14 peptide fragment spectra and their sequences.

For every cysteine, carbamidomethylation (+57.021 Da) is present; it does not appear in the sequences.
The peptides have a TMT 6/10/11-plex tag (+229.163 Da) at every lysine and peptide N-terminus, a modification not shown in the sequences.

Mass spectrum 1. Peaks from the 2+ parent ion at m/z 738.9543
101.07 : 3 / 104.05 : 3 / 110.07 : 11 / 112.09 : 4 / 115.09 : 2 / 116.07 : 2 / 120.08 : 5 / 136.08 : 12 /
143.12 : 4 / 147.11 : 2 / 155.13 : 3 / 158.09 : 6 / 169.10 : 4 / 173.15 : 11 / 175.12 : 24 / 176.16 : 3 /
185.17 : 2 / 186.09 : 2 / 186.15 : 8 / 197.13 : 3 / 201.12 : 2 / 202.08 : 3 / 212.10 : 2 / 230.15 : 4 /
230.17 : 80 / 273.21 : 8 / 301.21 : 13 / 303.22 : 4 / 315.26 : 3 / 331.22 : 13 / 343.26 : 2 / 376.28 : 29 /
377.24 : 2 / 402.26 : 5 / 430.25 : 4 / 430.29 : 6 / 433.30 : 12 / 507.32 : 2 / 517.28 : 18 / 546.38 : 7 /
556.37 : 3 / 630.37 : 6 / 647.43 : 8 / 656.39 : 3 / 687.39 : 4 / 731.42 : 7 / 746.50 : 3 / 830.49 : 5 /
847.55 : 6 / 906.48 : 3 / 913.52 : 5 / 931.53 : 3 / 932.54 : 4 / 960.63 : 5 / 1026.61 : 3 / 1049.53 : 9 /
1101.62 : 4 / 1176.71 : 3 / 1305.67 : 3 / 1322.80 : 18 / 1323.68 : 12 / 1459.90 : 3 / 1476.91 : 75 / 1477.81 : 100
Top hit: ATDLTVTIGK
Confidence: 99%
Formula: C60[13C]8H119N13[15N]2O20
Mass error: -1.7 ppm
Organism: Cupriavidus necator
What each peak is: whole tag (230.17) | a1 (273.21) | b1 (301.21) | y1 (376.28) | b2 (402.26) | y2 (433.30) | b3 (517.28) | y3 (546.38) | b4 (630.37) | y4 (647.43) | b5 (731.42) | y5 (746.50) | b6 (830.49) | y6 (847.55) | b7-H2O (913.52) | b7 (931.53) | y7 (960.63) | b8-H2O (1026.61) | y9 (1176.71) | p (1476.91)

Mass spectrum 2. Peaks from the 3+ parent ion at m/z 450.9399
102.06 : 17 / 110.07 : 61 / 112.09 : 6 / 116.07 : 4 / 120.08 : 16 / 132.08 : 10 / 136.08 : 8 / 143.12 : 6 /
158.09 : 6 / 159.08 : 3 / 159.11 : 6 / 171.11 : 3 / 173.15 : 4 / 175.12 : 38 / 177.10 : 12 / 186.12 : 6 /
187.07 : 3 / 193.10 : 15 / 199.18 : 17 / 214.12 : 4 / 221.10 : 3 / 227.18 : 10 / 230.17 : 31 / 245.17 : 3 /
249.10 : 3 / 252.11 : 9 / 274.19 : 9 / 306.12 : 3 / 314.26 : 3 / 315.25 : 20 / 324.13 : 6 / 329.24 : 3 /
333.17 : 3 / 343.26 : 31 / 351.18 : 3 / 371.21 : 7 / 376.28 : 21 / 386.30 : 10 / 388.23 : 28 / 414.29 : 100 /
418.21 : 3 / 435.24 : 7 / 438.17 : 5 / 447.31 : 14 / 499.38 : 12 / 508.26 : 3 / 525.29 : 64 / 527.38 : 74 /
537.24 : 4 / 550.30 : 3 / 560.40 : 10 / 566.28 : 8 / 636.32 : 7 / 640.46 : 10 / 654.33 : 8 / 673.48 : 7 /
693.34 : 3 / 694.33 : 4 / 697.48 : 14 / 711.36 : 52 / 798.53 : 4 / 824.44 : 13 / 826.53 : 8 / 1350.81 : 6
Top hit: LALLGEHNVR
Confidence: 99%
Formula: C57[13C]4H104N17[15N]O16
Mass error: -0.3 ppm
Organism: Cupriavidus necator
What each peak is: immonium E (102.06) | immonium H (110.07) | immonium R-NH3 (112.09) | internal-LG-CO (143.12) | y1-NH3 (158.09) | internal-GE-CO (159.08) | internal-LG (171.11) | y1 (175.12) | internal-NV-CO (186.12) | internal-GE (187.07) | internal-LL-CO (199.18) | internal-NV (214.12) | internal-LL (227.18) | whole tag (230.17) | internal-HN (252.11) | y2 (274.19) | internal-GEH-H2O (306.12) | internal-GEH (324.13) | b1 (343.26) | internal-HNV (351.18) | y3-NH3 (371.21) | a2 (386.30) | y3 (388.23) | b2 (414.29) | internal-GEHN (438.17) | a3 (499.38) | y4-NH3 (508.26) | y4 (525.29) | b3 (527.38) | y5-H2O (636.32) | b4 (640.46) | y5 (654.33) | y6-H2O (693.34) | y6-NH3 (694.33) | b5 (697.48) | y6 (711.36) | a6 (798.53) | y7 (824.44) | b6 (826.53) | p (1350.81)

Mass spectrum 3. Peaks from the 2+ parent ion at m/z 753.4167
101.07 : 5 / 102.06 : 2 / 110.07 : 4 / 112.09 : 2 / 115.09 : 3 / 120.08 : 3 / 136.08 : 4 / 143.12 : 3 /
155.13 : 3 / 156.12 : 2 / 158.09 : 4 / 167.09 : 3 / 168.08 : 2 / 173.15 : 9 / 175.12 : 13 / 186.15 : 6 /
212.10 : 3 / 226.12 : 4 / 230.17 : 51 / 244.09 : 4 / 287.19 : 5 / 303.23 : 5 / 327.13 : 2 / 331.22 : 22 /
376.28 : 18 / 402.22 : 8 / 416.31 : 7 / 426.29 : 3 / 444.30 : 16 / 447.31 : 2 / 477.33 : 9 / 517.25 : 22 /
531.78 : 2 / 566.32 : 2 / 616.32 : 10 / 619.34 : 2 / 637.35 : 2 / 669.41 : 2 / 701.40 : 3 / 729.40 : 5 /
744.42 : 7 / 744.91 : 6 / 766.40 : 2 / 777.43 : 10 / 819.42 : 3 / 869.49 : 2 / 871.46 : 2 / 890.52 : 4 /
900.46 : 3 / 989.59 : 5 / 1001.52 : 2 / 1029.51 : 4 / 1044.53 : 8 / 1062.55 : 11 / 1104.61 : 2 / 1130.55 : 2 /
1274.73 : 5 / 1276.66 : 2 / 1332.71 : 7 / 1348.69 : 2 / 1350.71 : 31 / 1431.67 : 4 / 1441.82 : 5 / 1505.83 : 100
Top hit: GDDVIGNETK
Confidence: 99%
Formula: C58[13C]8H110N14[15N]2O23
Mass error: +3.3 ppm
Organism: Cupriavidus necator
What each peak is: immonium E (102.06) | whole tag (230.17) | b1 (287.19) | y1 (376.28) | b2 (402.22) | y2 (477.33) | b3 (517.25) | b4 (616.32) | a5 (701.40) | b5 (729.40) | p-H2O^2 (744.42) | p-NH3^2 (744.91) | y5 (777.43) | y6 (890.52) | b7 (900.46) | y7 (989.59) | a8 (1001.52) | b8 (1029.51) | y8 (1104.61) | b9 (1130.55) | p (1505.83)

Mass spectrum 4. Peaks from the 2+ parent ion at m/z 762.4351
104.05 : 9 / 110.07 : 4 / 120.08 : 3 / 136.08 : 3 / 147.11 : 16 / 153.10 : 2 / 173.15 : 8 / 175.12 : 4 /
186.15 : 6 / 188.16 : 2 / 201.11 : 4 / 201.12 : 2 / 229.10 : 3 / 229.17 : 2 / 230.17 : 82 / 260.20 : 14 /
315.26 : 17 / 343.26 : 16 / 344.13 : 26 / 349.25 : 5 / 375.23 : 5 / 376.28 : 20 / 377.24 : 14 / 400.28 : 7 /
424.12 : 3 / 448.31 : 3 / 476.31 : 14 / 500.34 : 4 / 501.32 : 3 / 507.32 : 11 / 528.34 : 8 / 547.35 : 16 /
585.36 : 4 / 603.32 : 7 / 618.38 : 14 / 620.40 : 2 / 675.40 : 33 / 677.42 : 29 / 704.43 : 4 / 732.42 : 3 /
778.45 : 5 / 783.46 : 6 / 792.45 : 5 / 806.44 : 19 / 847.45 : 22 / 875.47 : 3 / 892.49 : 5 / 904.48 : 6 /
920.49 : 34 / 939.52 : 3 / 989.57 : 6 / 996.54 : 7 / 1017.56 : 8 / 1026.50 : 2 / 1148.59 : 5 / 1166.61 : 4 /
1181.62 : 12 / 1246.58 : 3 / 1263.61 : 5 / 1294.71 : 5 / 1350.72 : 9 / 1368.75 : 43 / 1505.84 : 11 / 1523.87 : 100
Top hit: IGQGFDGLMK
Confidence: 99%
Formula: C63[13C]8H116N14[15N]2O18S
Mass error: -1.8 ppm
Organism: Cupriavidus necator
What each peak is: immonium M (104.05) | immonium F (120.08) | whole tag (230.17) | a1 (315.26) | b1 (343.26) | y1 (376.28) | b2 (400.28) | a3 (500.34) | y2 (507.32) | b3 (528.34) | b4 (585.36) | y3 (620.40) | y4 (677.42) | a5 (704.43) | b5 (732.42) | y5 (792.45) | b6 (847.45) | b7 (904.48) | y6 (939.52) | a8 (989.57) | y7 (996.54) | b8 (1017.56) | b9 (1148.59) | y9 (1181.62) | p (1523.87)

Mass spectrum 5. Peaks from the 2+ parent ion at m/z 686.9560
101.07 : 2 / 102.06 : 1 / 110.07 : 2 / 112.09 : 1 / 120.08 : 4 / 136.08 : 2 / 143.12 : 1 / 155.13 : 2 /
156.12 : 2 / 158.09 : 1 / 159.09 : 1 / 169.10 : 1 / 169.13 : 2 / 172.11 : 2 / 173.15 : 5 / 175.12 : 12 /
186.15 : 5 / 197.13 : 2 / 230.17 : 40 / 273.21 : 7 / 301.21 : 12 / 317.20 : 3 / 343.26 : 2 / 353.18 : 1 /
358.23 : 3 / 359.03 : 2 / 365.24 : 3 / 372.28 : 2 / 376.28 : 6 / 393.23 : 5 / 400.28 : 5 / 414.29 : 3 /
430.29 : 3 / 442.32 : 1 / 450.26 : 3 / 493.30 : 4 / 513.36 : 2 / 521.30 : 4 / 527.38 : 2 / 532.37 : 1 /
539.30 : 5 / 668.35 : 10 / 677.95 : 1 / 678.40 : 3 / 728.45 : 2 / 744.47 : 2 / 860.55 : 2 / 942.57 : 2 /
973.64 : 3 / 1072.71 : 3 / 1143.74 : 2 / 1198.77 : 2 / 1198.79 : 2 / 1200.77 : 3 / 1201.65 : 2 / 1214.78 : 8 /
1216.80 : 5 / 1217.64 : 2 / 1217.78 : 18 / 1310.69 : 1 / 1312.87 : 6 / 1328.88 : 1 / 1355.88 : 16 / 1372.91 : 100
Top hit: AVLTNIKR
Confidence: 99%
Formula: C56[13C]8H115N15[15N]2O15
Mass error: +0.5 ppm
Organism: Cupriavidus necator
What each peak is: immonium R-NH3 (112.09) | y1-NH3 (158.09) | y1 (175.12) | whole tag (230.17) | a1 (273.21) | b1 (301.21) | a2 (372.28) | b2 (400.28) | b3 (513.36) | p-H2O^2 (677.95) | b5 (728.45) | y5 (860.55) | y6 (973.64) | y7 (1072.71) | b7 (1198.79) | p (1372.91)

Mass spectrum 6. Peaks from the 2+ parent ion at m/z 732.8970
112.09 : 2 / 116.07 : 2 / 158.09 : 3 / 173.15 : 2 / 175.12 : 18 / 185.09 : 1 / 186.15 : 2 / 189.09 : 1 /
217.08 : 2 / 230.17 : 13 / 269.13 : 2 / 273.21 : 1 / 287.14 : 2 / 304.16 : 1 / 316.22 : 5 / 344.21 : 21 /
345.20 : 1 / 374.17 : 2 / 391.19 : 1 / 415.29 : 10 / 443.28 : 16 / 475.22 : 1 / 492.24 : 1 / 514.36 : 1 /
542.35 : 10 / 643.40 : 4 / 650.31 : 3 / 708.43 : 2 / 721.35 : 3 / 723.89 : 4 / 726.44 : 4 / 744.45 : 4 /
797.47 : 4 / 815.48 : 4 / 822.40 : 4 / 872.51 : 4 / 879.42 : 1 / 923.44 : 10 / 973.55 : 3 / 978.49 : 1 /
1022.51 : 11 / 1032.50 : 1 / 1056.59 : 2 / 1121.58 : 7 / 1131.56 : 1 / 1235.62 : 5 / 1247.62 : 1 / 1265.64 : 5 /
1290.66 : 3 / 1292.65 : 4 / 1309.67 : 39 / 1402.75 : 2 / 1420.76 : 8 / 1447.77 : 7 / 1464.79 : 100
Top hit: NVVTTAGTTSER
Confidence: 99%
Formula: C57[13C]4H106N17[15N]O23
Mass error: +0.8 ppm
Organism: Cupriavidus necator
What each peak is: immonium R-NH3 (112.09) | y1-NH3 (158.09) | y1 (175.12) | internal-TS (189.09) | internal-SE (217.08) | whole tag (230.17) | y2-NH3 (287.14) | y2 (304.16) | a1 (316.22) | b1 (344.21) | y3-NH3 (374.17) | y3 (391.19) | a2 (415.29) | b2 (443.28) | y4-NH3 (475.22) | y4 (492.24) | a3 (514.36) | b3 (542.35) | b4 (643.40) | y6 (650.31) | y7 (721.35) | p-H2O^2 (723.89) | b5-H2O (726.44) | b5 (744.45) | b6-H2O (797.47) | b6 (815.48) | y8 (822.40) | b7 (872.51) | y9 (923.44) | b8 (973.55) | y10 (1022.51) | b9-H2O (1056.59) | y11 (1121.58) | p (1464.79)

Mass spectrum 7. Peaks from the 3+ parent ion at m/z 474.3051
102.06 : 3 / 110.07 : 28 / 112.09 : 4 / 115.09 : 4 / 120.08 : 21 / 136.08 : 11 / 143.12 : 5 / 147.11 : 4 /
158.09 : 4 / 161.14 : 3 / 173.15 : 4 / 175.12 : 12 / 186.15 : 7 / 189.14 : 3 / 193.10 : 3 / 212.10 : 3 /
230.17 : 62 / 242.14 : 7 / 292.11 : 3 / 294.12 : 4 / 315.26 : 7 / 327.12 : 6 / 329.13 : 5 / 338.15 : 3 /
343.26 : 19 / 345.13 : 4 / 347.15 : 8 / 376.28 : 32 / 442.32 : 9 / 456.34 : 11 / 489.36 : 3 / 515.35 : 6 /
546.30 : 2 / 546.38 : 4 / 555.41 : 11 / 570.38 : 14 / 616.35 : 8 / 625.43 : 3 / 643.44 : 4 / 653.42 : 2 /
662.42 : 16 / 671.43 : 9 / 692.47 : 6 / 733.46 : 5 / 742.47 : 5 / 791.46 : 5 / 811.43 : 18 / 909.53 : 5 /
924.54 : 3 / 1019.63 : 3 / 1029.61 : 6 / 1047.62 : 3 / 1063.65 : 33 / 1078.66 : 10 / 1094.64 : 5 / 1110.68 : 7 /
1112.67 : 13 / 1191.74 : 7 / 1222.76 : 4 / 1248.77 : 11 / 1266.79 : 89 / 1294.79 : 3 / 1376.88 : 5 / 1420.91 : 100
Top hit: LINTAFRK
Confidence: 99%
Formula: C60[13C]8H115N15[15N]2O15
Mass error: -2.3 ppm
Organism: Cupriavidus necator
What each peak is: immonium R-NH3 (112.09) | immonium F (120.08) | whole tag (230.17) | a1 (315.26) | b1 (343.26) | y1 (376.28) | b2 (456.34) | y2-NH3 (515.35) | b3 (570.38) | a4 (643.44) | b4-H2O (653.42) | y3-NH3 (662.42) | b4 (671.43) | y4-NH3 (733.46) | b5 (742.47) | y7 (1078.66) | p (1420.91)

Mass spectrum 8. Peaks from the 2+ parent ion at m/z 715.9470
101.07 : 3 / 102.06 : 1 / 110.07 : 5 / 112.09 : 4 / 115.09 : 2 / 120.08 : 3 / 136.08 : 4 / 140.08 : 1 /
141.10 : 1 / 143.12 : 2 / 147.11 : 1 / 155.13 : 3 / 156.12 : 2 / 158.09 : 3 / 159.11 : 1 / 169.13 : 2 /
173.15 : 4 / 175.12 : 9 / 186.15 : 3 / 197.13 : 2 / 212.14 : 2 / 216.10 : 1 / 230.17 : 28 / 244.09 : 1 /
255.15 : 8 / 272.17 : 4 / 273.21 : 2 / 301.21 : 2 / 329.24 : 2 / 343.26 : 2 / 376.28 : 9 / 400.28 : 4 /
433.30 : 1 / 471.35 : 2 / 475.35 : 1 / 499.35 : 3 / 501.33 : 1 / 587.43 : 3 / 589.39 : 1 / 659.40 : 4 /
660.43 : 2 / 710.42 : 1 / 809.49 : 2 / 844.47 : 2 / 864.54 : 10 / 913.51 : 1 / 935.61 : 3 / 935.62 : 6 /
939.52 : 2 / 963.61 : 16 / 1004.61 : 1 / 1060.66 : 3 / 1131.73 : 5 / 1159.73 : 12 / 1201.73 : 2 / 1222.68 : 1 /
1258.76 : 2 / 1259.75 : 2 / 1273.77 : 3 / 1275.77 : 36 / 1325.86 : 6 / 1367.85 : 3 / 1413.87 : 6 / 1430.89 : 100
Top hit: KYNVPVPR
Confidence: 99%
Formula: C61[13C]8H113N15[15N]2O15
Mass error: -1.2 ppm
Organism: Cupriavidus necator
What each peak is: immonium R-NH3 (112.09) | immonium Y (136.08) | y1-NH3 (158.09) | y1 (175.12) | whole tag (230.17) | y2-NH3 (255.15) | y2 (272.17) | b1 (587.43) | y7 (844.47) | b3 (864.54) | a4 (935.61) | b4 (963.61) | b5 (1060.66) | a6 (1131.73) | b6 (1159.73) | p (1430.89)

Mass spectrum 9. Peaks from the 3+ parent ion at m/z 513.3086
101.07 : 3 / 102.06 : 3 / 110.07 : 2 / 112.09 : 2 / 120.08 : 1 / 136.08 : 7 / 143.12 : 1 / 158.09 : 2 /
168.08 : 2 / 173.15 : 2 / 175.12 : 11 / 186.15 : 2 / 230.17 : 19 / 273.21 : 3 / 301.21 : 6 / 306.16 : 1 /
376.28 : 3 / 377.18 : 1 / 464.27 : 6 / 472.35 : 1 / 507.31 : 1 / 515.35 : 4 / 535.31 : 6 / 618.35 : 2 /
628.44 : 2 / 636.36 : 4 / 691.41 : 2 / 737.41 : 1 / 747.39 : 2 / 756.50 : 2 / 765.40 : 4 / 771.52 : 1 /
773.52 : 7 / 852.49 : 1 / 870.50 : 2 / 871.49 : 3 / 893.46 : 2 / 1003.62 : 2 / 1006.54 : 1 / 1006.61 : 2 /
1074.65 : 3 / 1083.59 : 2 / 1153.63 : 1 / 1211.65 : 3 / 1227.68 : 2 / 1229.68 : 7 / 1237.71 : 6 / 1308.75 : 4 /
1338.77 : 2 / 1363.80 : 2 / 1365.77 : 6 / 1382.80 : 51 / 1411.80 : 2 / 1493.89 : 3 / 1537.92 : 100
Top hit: AYATEQIKR
Confidence: 99%
Formula: C63[13C]8H118N16[15N]2O19
Mass error: +0.6 ppm
Organism: Cupriavidus necator
What each peak is: immonium Q (101.07) | immonium E (102.06) | immonium R-NH3 (112.09) | immonium Y (136.08) | y1-NH3 (158.09) | y1 (175.12) | whole tag (230.17) | a1 (273.21) | b1 (301.21) | b2 (464.27) | y2-NH3 (515.35) | b3 (535.31) | b4-H2O (618.35) | y3-NH3 (628.44) | b4 (636.36) | a5 (737.41) | b5-H2O (747.39) | y4-NH3 (756.50) | b5 (765.40) | y4 (773.52) | b6 (893.46) | y6 (1003.62) | b7 (1006.54) | y7 (1074.65) | y8 (1237.71) | b8 (1363.80) | p (1537.92)

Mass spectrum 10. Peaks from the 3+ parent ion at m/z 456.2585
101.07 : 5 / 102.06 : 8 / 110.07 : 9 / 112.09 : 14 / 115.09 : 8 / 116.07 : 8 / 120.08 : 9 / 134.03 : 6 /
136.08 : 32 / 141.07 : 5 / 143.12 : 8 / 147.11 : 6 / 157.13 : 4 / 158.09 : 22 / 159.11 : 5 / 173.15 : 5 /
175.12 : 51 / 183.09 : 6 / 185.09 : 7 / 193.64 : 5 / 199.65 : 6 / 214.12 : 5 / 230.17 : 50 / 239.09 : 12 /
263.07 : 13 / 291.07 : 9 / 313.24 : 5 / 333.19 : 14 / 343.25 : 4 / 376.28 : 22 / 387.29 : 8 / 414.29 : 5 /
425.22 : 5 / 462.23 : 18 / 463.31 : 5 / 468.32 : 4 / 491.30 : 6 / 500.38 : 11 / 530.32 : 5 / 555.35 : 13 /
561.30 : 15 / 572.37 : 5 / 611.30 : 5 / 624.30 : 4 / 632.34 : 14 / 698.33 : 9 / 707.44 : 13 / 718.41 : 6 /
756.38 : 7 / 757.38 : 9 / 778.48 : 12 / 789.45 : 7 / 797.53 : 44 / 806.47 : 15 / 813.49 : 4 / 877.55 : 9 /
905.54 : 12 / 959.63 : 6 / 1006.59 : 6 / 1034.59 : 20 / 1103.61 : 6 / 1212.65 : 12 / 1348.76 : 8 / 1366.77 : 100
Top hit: RVSYAVESAR
Confidence: 99%
Formula: C56[13C]4H100N17[15N]O18
Mass error: -2.3 ppm
Organism: Cupriavidus necator
What each peak is: immonium E (102.06) | immonium R-NH3 (112.09) | immonium Y (136.08) | y1-NH3 (158.09) | y1 (175.12) | b1^2 (193.64) | whole tag (230.17) | y3 (333.19) | y4 (462.23) | b2-NH3 (468.32) | b3-NH3 (555.35) | y5 (561.30) | b3 (572.37) | y6 (632.34) | b4-NH3 (718.41) | a5 (778.48) | b5-NH3 (789.45) | b5 (806.47) | a6 (877.55) | b6 (905.54) | a7 (1006.59) | b7 (1034.59) | b8-H2O (1103.61) | p (1366.77)

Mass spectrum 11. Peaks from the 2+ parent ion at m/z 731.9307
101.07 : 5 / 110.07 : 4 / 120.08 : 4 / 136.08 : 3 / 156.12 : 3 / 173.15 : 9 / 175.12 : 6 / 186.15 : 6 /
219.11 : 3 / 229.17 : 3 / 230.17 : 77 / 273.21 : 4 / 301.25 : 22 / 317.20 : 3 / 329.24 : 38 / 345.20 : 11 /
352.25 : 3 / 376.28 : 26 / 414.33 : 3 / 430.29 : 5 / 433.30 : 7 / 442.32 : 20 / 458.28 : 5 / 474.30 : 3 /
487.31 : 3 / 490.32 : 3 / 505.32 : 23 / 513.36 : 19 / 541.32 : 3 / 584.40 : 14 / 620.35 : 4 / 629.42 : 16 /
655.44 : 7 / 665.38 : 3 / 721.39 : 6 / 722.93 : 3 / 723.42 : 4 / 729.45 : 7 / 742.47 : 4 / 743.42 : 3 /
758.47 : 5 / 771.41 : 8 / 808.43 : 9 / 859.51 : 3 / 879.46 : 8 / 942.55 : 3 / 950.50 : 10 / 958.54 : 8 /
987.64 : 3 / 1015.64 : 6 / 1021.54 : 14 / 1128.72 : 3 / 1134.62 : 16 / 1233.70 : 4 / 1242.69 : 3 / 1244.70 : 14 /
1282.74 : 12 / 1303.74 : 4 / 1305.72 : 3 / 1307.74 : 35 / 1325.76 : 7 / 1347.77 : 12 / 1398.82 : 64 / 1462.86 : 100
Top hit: VIAAASTDEK
Confidence: 99%
Formula: C58[13C]8H113N13[15N]2O21
Mass error: +1.6 ppm
Organism: Cupriavidus necator
What each peak is: whole tag (230.17) | a1 (301.25) | b1 (329.24) | y1 (376.28) | a2 (414.33) | b2 (442.32) | y2-H2O (487.31) | y2 (505.32) | b3 (513.36) | b4 (584.40) | y3 (620.35) | b5 (655.44) | y4 (721.39) | p-H2O^2 (722.93) | p-NH3^2 (723.42) | b6 (742.47) | y5 (808.43) | y6 (879.46) | y7 (950.50) | b8 (958.54) | y8 (1021.54) | y9 (1134.62) | p (1462.86)

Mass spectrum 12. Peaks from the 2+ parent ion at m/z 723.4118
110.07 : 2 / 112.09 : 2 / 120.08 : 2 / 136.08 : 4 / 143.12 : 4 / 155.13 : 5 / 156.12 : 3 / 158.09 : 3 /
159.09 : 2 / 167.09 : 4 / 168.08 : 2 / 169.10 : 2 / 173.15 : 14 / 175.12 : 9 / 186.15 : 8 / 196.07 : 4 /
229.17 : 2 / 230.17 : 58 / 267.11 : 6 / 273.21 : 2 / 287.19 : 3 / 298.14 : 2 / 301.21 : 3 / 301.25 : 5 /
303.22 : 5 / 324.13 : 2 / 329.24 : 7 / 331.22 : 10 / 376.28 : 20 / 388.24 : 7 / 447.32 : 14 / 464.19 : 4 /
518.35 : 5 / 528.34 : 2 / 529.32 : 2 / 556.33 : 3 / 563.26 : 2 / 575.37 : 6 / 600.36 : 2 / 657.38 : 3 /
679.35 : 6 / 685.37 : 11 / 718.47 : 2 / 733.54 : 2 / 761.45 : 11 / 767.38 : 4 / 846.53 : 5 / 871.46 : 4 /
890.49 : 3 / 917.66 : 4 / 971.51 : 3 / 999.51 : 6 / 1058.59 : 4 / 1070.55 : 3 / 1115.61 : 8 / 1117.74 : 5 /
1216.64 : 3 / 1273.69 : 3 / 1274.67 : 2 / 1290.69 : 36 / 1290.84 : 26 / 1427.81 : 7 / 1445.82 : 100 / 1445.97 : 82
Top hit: TGPAEWQAK
Confidence: 99%
Formula: C60[13C]8H106N14[15N]2O18
Mass error: +0.7 ppm
Organism: Cupriavidus necator
What each peak is: immonium W (159.09) | whole tag (230.17) | a1 (303.22) | b1 (331.22) | y1 (376.28) | b2 (388.24) | y2 (447.32) | a4 (528.34) | b4 (556.33) | y3 (575.37) | a5 (657.38) | b5 (685.37) | y4 (761.45) | b6 (871.46) | y5 (890.49) | b7 (999.51) | y7 (1058.59) | b8 (1070.55) | y8 (1115.61) | p (1445.82)

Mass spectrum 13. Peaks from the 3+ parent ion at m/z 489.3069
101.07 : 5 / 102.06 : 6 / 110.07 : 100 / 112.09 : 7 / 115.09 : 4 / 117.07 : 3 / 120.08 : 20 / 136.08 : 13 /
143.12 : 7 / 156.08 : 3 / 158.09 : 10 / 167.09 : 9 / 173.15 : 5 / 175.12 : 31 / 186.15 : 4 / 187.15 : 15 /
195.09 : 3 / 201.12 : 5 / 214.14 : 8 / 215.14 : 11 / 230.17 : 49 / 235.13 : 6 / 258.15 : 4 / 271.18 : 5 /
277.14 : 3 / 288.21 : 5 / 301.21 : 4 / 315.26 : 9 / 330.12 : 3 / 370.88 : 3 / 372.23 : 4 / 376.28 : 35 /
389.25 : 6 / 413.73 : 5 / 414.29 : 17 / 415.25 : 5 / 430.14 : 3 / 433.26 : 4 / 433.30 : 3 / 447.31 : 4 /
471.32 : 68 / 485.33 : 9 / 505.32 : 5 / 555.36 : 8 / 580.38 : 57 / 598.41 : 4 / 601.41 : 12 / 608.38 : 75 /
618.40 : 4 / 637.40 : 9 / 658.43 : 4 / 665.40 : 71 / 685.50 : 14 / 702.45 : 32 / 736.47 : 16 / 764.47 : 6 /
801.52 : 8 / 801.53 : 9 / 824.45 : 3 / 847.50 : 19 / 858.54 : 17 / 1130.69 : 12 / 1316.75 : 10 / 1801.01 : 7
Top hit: LAGHGVTIVTLR
Confidence: 98%
Formula: C63[13C]4H117N18[15N]O17
Mass error: +0.6 ppm
Organism: Cupriavidus necator
What each peak is: immonium H (110.07) | immonium R-NH3 (112.09) | y1-NH3 (158.09) | internal-GH-CO (167.09) | y1 (175.12) | internal-TI-CO (187.15) | internal-GH (195.09) | internal-VT (201.12) | internal-TI (215.14) | whole tag (230.17) | internal-GVT (258.15) | y2-NH3 (271.18) | y2 (288.21) | y5^2 (301.21) | a1 (315.26) | y3-NH3 (372.23) | y3 (389.25) | b2 (414.29) | b7^2 (433.26) | b3 (471.32) | a4 (580.38) | y5 (601.41) | b4 (608.38) | b11-H2O^2 (637.40) | b5 (665.40) | y6 (702.45) | a6 (736.47) | b6 (764.47) | y7 (801.52) | b7-H2O (847.50) | y8 (858.54)

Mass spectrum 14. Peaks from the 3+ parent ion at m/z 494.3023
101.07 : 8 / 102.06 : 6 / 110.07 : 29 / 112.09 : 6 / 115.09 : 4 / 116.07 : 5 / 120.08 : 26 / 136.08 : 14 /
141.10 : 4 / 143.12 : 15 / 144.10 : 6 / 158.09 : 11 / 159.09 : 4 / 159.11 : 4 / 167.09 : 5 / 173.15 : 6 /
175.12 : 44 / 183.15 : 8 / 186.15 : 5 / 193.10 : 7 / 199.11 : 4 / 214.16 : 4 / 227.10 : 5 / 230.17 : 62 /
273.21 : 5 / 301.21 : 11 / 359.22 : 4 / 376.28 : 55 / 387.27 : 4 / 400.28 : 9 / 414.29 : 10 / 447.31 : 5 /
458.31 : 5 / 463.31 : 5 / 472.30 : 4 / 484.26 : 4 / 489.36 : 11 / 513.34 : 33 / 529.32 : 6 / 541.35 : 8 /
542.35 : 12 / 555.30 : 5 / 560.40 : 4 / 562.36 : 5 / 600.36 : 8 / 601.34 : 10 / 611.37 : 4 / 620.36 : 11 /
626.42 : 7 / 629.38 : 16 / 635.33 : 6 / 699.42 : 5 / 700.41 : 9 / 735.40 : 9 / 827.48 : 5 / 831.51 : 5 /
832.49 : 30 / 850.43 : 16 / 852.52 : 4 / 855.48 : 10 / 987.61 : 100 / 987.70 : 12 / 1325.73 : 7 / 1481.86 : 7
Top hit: ALQSPELHK
Confidence: 99%
Formula: C61[13C]8H115N15[15N]2O18
Mass error: +2.4 ppm
Organism: Cupriavidus necator
What each peak is: immonium Q (101.07) | immonium E (102.06) | immonium H (110.07) | whole tag (230.17) | a1 (273.21) | b1 (301.21) | y1 (376.28) | b2 (414.29) | y2 (513.34) | b3 (542.35) | b4-H2O (611.37) | y3 (626.42) | b4 (629.38) | a6 (827.48) | y5 (852.52) | b6 (855.48)

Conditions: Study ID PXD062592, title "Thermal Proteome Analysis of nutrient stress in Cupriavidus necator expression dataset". The sample originates from Cupriavidus necator H16. Digestion enzyme: trypsin. Spectrometer: Q Exactive. Multiply charged fragments may be listed at their singly charged m/z, since the data were charge-deconvoluted.